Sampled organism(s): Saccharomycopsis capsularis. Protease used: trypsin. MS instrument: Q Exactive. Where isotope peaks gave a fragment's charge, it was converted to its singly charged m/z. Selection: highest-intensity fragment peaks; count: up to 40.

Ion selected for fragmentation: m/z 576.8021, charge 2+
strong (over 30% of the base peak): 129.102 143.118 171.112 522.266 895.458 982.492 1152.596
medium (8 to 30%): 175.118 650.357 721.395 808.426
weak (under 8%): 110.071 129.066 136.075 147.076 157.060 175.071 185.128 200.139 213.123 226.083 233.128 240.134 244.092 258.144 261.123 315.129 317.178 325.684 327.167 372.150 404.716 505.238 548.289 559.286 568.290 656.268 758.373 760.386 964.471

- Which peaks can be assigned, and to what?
  175.118 y(1)+ +R
522.266 y(4)+ +PYS
650.357 y(5)+ +K
325.684 y(5)++
721.395 y(6)+ +A
808.426 y(7)+ +S
404.716 y(7)++
895.458 y(8)+ +S
982.492 y(9)+ +S
548.289 y(10)++ +I
171.112 b(2)+ +GI
258.144 b(3)+ +S
505.238 y(4)-NH3+
964.471 y(9)-H2O+
240.134 b(3)-H2O+
327.167 b(4)-H2O+
143.118 a(2)+
568.290 parent-NH3++
1152.596 parent+
147.076 internal-SS-CO
157.060 internal-SS-H2O
175.071 internal-SS
200.139 internal-AK
233.128 internal-PY-CO
261.123 internal-PY
136.075 imm Y

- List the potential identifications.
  {"GISSSAKPYSR": "99%"}

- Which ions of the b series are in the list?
  b2 and b3.